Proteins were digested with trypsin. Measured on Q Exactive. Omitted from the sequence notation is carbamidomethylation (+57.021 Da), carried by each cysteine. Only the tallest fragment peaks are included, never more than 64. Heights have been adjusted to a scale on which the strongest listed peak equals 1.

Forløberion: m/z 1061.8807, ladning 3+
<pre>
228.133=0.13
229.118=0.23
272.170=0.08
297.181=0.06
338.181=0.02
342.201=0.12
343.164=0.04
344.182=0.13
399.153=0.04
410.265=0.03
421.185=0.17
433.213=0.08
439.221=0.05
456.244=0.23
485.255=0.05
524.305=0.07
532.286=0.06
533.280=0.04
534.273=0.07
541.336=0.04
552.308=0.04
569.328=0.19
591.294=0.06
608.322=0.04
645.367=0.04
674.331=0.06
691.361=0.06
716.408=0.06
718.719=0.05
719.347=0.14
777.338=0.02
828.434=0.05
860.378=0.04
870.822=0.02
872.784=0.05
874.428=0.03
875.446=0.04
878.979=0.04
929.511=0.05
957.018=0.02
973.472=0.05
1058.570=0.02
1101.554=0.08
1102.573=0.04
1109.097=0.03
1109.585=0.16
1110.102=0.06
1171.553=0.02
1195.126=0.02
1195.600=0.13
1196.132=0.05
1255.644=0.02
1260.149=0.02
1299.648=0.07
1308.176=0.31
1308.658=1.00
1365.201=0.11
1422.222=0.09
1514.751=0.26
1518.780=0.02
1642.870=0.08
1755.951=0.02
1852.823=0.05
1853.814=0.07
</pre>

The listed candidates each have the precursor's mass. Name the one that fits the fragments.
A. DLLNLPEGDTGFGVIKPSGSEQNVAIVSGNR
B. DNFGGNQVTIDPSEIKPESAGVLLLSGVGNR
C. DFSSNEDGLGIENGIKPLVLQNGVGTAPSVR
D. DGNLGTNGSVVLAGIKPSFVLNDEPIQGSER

Result: A, DLLNLPEGDTGFGVIKPSGSEQNVAIVSGNR.

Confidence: 0.99
Fragment assignments: 229.12 (b2), 342.20 (b3), 399.15 (int PEGD), 433.21 (y4), 439.22 (b4-NH3), 456.24 (b4), 532.29 (y5), 541.34 (a5), 552.31 (b5-NH3), 569.33 (b5), 645.37 (y6), 716.41 (y7), 875.45 (b17-NH3^2), 929.51 (y9), 1058.57 (y21^2), 1109.10 (y22^2), 1195.13 (y24^2), 1255.64 (y12-H2O), 1299.65 (y26-NH3^2), 1308.18 (y26^2), 1514.75 (y15), 1642.87 (y16), 1755.95 (y17)